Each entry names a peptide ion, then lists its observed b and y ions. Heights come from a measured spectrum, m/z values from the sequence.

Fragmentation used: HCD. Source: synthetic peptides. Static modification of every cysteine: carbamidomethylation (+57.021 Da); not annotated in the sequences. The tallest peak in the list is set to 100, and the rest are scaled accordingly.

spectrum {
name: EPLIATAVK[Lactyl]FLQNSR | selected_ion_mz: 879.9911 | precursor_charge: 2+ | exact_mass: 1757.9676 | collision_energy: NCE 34
175.119 | 13% (y1)
227.103 | 7% (b2)
262.151 | 5% (y2)
340.187 | 11% (b3)
376.194 | 8% (y3)
453.271 | 6% (b4)
504.252 | 14% (y4)
524.308 | 5% (b5)
617.337 | 14% (y5)
618.341 | 2% (y10²⁺)
764.405 | 26% (y6)
964.521 | 40% (y7)
1063.589 | 45% (y8)
1134.627 | 41% (y9)
1235.674 | 74% (y10)
1306.711 | 100% (y11)
1419.795 | 22% (y12)
1532.880 | 6% (y13)
}

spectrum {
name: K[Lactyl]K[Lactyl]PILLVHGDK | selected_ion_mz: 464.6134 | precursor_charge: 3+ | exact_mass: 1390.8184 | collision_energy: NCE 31
147.113 | 90% (y1)
201.123 | 29% (b2²⁺)
228.614 | 14% (y4²⁺)
262.140 | 6% (y2)
278.148 | 13% (y5²⁺)
306.192 | 10% (b4²⁺)
319.161 | 46% (y3)
334.690 | 7% (y6²⁺)
401.239 | 100% (b2)
447.774 | 7% (y8²⁺)
456.220 | 82% (y4)
468.810 | 1% (b7²⁺)
496.300 | 23% (y9²⁺)
498.292 | 8% (b3)
555.289 | 62% (y5)
611.376 | 71% (b4)
668.373 | 50% (y6)
724.460 | 40% (b5)
781.457 | 77% (y7)
837.544 | 23% (b6)
894.541 | 11% (y8)
936.613 | 7% (b7)
991.594 | 6% (y9)
}

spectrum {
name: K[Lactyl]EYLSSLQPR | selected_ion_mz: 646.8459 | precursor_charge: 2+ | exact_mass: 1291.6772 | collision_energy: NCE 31
175.119 | 65% (y1)
272.172 | 51% (y2)
330.166 | 80% (b2)
400.230 | 16% (y3)
447.234 | 3% (b7²⁺)
482.267 | 2% (y8²⁺)
493.229 | 51% (b3)
513.314 | 10% (y4)
600.346 | 26% (y5)
606.313 | 12% (b4)
687.378 | 88% (y6)
800.462 | 42% (y7)
963.526 | 100% (y8)
1092.568 | 35% (y9)
1118.573 | 3% (b9)
}

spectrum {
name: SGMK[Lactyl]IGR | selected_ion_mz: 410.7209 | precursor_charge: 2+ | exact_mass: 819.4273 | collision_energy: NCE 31
145.061 | 25% (b2)
175.119 | 15% (y1)
232.140 | 47% (y2)
273.174 | 13% (y4²⁺)
276.101 | 5% (b3)
295.154 | 1% (b5²⁺)
338.694 | 27% (y5²⁺)
345.224 | 84% (y3)
367.205 | 10% (y6²⁺)
476.217 | 10% (b4)
545.341 | 100% (y4)
589.301 | 1% (b5)
676.381 | 38% (y5)
733.403 | 18% (y6)
}

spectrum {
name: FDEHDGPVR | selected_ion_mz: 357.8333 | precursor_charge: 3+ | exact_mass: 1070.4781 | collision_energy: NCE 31
175.119 | 40% (y1)
186.124 | 6% (y3²⁺)
214.634 | 1% (y4²⁺)
263.103 | 6% (b2)
265.106 | 5% (b4²⁺)
274.187 | 7% (y2)
322.619 | 3% (b5²⁺)
340.677 | 86% (y6²⁺)
351.130 | 1% (b6²⁺)
371.240 | 14% (y3)
392.145 | 1% (b3)
399.656 | 1% (b7²⁺)
405.199 | 21% (y7²⁺)
428.262 | 70% (y4)
462.712 | 100% (y8²⁺)
529.204 | 1% (b4)
543.289 | 60% (y5)
644.231 | 1% (b5)
680.347 | 14% (y6)
701.253 | 1% (b6)
798.305 | 1% (b7)
809.390 | 1% (y7)
}

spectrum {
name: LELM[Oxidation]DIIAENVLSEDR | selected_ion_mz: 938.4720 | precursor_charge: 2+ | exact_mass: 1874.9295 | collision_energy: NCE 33
175.119 | 31% (y1)
243.134 | 43% (b2)
290.146 | 10% (y2)
356.218 | 18% (b3)
419.188 | 7% (y3)
503.253 | 8% (b4)
506.221 | 18% (y4)
618.280 | 17% (b5)
619.305 | 12% (y5)
718.373 | 7% (y6)
731.364 | 10% (b6)
832.416 | 20% (y7)
961.458 | 30% (y8)
1032.496 | 91% (y9)
1145.580 | 100% (y10)
1258.664 | 25% (y11)
1373.691 | 37% (y12)
1520.726 | 12% (y13)
}

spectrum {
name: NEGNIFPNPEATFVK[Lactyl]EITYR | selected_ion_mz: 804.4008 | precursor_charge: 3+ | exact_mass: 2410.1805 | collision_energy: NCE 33
175.119 | 29% (y1)
244.093 | 26% (b2)
301.114 | 13% (b3)
338.182 | 22% (y2)
341.182 | 1% (y5²⁺)
415.157 | 29% (b4)
439.230 | 38% (y3)
441.240 | 9% (y6²⁺)
490.774 | 5% (y7²⁺)
528.241 | 39% (b5)
552.314 | 35% (y4)
564.308 | 2% (y8²⁺)
675.310 | 19% (b6)
681.357 | 59% (y5)
763.398 | 10% (y12²⁺)
772.362 | 2% (b7)
881.473 | 100% (y6)
886.405 | 19% (b8)
942.481 | 3% (y15²⁺)
980.541 | 88% (y7)
1112.501 | 4% (b10)
1127.609 | 51% (y8)
1183.538 | 3% (b11)
1228.657 | 45% (y9)
1284.585 | 3% (b12)
1299.694 | 43% (y10)
1428.737 | 9% (y11)
1525.790 | 21% (y12)
1530.722 | 2% (b14)
1639.833 | 3% (y13)
1736.885 | 4% (y14)
}

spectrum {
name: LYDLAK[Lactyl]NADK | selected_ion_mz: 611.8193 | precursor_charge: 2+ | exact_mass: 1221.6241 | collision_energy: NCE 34
147.113 | 8% (y1)
262.140 | 6% (y2)
277.155 | 19% (b2)
333.177 | 11% (y3)
359.690 | 1% (y6²⁺)
392.182 | 40% (b3)
416.232 | 2% (y7²⁺)
447.220 | 34% (y4)
647.336 | 36% (y5)
718.373 | 53% (y6)
831.457 | 36% (y7)
946.484 | 100% (y8)
1109.547 | 30% (y9)
}

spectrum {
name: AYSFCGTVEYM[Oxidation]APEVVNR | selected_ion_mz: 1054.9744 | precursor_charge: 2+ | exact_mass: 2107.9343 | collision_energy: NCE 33
175.119 | 35% (y1)
235.108 | 33% (b2)
289.162 | 26% (y2)
322.140 | 29% (b3)
388.230 | 27% (y3)
487.299 | 24% (y4)
616.341 | 4% (y5)
713.394 | 100% (y6)
784.431 | 64% (y7)
931.467 | 26% (y8)
1015.419 | 12% (b9)
1094.530 | 40% (y9)
1223.573 | 68% (y10)
1322.641 | 33% (y11)
1423.689 | 11% (y12)
1480.710 | 38% (y13)
}

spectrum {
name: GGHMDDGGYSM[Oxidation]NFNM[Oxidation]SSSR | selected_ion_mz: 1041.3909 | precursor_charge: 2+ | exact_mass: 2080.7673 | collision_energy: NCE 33
175.119 | 16% (y1)
252.109 | 100% (b3)
262.151 | 5% (y2)
349.183 | 12% (y3)
383.150 | 15% (b4)
436.215 | 12% (y4)
498.177 | 18% (b5)
583.250 | 4% (y5)
613.203 | 24% (b6)
670.225 | 7% (b7)
727.246 | 12% (b8)
844.362 | 5% (y7)
890.310 | 9% (b9)
958.405 | 10% (y8)
984.369 | 6% (y17²⁺)
1192.472 | 5% (y10)
}

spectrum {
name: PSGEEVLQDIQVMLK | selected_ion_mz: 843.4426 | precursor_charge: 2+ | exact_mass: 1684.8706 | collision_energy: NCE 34
147.113 | 70% (y1)
185.092 | 55% (b2)
242.114 | 31% (b3)
260.197 | 66% (y2)
371.156 | 100% (b4)
391.237 | 71% (y3)
490.306 | 46% (y4)
500.199 | 75% (b5)
599.267 | 61% (b6)
618.364 | 35% (y5)
731.448 | 38% (y6)
955.437 | 35% (b9)
974.534 | 25% (y8)
1087.618 | 31% (y9)
}